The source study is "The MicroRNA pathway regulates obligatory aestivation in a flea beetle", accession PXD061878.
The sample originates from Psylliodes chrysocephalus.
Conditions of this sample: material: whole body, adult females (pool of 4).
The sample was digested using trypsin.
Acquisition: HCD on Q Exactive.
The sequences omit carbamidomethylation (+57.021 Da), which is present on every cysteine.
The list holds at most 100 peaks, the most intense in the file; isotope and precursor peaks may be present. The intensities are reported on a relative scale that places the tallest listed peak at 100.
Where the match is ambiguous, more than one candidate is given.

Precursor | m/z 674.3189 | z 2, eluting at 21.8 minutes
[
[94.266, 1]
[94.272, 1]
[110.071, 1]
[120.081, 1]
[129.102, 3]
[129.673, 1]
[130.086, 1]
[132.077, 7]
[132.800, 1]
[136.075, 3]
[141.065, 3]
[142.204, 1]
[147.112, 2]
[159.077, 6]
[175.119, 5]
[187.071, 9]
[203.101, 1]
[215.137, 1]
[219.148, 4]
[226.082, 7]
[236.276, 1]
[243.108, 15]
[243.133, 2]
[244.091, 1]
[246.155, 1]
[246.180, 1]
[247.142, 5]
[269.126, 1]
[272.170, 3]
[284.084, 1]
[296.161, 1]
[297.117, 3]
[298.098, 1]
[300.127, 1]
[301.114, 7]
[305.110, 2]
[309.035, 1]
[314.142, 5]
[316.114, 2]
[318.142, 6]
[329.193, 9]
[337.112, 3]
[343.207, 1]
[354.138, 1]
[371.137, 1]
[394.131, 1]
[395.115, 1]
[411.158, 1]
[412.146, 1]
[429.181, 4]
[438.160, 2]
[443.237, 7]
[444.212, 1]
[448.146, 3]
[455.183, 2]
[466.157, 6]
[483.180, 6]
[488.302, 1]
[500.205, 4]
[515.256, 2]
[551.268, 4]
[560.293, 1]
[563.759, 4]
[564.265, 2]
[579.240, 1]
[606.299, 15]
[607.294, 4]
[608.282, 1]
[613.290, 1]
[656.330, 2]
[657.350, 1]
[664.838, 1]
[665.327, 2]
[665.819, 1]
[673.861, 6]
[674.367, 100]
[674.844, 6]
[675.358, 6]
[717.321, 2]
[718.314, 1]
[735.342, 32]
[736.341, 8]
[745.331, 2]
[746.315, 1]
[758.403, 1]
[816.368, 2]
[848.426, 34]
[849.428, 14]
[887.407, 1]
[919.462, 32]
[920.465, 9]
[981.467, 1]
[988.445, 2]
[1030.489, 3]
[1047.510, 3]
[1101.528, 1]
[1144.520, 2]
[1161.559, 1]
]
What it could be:
1. GENQAIEYNGPR [very strong, 99%]
Modifications: none; Elemental formula: C56H86N18O21; Calculated mass: 1346.6215 Da; Error: +1.3 ppm; Intensity explained: 51%; Backbone bonds with an ion: 10 of 11; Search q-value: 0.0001; Neutral mass: 1346.623 Da
Identified fragments:
ion	m/z
imm(Y)	136.08
a2	159.08
y1	175.12
b2	187.07
internal IE-CO	215.14
internal EN-H2O	226.08
internal NQ	243.11
internal IE	243.13
internal EN	244.09
internal NGP	269.13
y2	272.17
b3-NH3	284.08
b3	301.11
y3	329.19
b4-H2O	411.16
b4-NH3	412.15
y4	443.24
b5-NH3	483.18
b5	500.21
y9-H2O^2	515.26
y5	606.30
b6	613.29
y6-NH3	718.31
y6	735.34
y6 isotope	736.34
y7	848.43
y7 isotope	849.43
y8	919.46
y8 isotope	920.47
y9-NH3	1030.49
y9	1047.51
y10	1161.56